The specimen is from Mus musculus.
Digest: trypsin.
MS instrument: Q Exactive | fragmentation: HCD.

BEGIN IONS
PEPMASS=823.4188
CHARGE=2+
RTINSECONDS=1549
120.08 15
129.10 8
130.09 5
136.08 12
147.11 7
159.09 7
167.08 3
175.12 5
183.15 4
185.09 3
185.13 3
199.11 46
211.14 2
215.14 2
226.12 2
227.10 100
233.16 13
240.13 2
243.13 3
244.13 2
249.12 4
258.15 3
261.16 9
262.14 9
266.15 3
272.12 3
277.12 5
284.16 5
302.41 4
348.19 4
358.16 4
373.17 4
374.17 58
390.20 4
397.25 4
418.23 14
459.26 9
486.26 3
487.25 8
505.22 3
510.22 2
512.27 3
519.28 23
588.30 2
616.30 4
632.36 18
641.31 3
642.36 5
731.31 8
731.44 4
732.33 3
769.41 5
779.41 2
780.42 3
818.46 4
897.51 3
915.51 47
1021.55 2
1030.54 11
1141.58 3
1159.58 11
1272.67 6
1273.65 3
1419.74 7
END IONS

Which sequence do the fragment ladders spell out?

A neutral mass of 1644.823 Da follows from the precursor at m/z 823.4188 with charge 2+.

y series (read from the C-terminus; start 19.018, water plus a proton):
y1 147.11: +128.09 = K
y2 262.14: +115.03 = D
y ion 418.23: +156.09 = a gap, perhaps R, or G + V
y ion 519.28: +101.05 = T
y ion 632.36: +113.08 = L/I
y ion 731.44: +99.08 = V
y ion 818.46: +87.02 = S
y ion 915.51: +97.05 = P
y ion 1030.54: +115.03 = D
y ion 1159.58: +129.04 = E
y ion 1272.67: +113.09 = L/I
y ion 1419.74: +147.07 = F
MH+ - last y ion: 226.09 = a gap, perhaps E + P

b ions in order from the N-terminus, measured from a proton (1.007):
b2 227.10: +226.09 = a gap, perhaps E + P
b3 374.17: +147.07 = F
b4 487.25: +113.08 = L/I
b5 616.30: +129.05 = E

These singly charged ions give only part of the sequence: [gap 226.09]FLEDPSVLT[gap 156.09]DK. Each L may be isoleucine.

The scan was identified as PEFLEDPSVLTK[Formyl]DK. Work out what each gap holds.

The gap of 226.09 is PE, calculated 226.095.
The gap of 156.09 is K[Formyl], calculated 156.090.
Calculated mass 1644.825 Da; observed 1644.823 Da.

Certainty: 90%
Matched peaks:
ion	m/z
F immonium	120.08
y1-H2O	129.10
y1-NH3	130.09
y1	147.11
PS-H2O internal	167.08
PS internal	185.09
a2	199.11
LT internal	215.14
b2	227.10
FL-CO internal	233.16
TK[Formyl]-H2O internal	240.13
LE internal	243.13
y2-H2O	244.13
EF-CO internal	249.12
TK[Formyl] internal	258.15
FL internal	261.16
y2	262.14
PSV-H2O internal	266.15
K[Formyl]D internal	272.12
EF internal	277.12
PSV internal	284.16
LED internal	358.16
TK[Formyl]D internal	373.17
b3	374.17
EFL internal	390.20
PSVL internal	397.25
y3	418.23
a4	459.26
LTK[Formyl]D internal	486.26
b4	487.25
y4	519.28
a5	588.30
b5	616.30
y5	632.36
y6	731.44
y7	818.46
y8-H2O	897.51
y8	915.51
y9	1030.54
y10-H2O	1141.58
y10	1159.58
y11	1272.67
y12	1419.74